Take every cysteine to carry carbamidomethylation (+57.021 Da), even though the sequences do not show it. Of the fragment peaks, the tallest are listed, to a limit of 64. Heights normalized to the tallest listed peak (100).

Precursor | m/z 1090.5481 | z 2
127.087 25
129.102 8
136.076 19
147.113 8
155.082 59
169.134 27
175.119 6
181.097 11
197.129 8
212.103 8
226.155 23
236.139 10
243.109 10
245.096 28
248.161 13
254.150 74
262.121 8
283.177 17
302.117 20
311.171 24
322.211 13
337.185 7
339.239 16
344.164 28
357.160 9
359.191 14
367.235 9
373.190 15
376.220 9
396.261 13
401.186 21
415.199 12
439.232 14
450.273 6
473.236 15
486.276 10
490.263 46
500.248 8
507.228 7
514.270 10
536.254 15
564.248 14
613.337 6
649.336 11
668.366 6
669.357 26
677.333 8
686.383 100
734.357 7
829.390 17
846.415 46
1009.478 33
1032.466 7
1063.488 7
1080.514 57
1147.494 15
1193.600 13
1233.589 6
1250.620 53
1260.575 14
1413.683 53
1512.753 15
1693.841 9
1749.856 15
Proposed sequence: GPVLGPM[+15.9949]VYGIAYCPVNQTK (confidence 99%)
Chemical formula: C98H154N24O28S2 | Precursor mass error: +0.5 ppm | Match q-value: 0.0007 | Neutral mass: 2179.082 Da | Residues whose order the peaks leave open: G1-P2, G5-M7, P15-V16
Peak labels: 686.383 y6, 254.150 b3, 155.082 b2, 1080.514 y9, 1413.683 y12, 1250.620 y11, 846.415 y7, 490.263 y4, 1009.478 y8, 245.096 internal-PM[+15.9949], 344.164 internal-PM[+15.9949]V, 169.134 internal-PV-28, 669.357 y6-17, 127.087 a2, 311.171 internal-PVN, 226.155 a3, 401.186 internal-GPM[+15.9949]V, 302.117 internal-GPM[+15.9949], 136.076 imm(Y), 829.390 y7-17, 339.239 a4, 473.236 y4-17, 1749.856 y16-64, 1512.753 y13, 439.232 internal-PVNQ, 359.191 y3-17, 564.248 internal-PM[+15.9949]VYG, 248.161 y2, 1193.600 y10, 415.199 internal-LGPM[+15.9949], 236.139 b3-18, 243.109 internal-NQ, 357.160 internal-CPV, 367.235 b4, 376.220 y3, 677.333 internal-PM[+15.9949]VYGI, 197.129 internal-PV, 147.113 y1, 129.102 y1-18, 507.228 internal-PM[+15.9949]VY, 1063.488 y9-17, 1233.589 y11-17, 668.366 y6-18

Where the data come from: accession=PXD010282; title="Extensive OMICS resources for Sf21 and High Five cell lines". Species listed for the study: Spodoptera frugiperda and Trichoplusia ni. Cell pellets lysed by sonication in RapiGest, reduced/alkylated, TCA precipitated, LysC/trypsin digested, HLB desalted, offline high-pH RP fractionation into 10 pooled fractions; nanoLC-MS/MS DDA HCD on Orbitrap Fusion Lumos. Sample details: strain: Sf21; material: cells; extract: tryptic peptides, high pH reversed-phase prefractionated; method: MaxQuant Andromeda peak list, HCD FTMS. Protease used: trypsin. These are deconvoluted peaks, so an ion of higher charge, the precursor included, can appear at its 1+ m/z.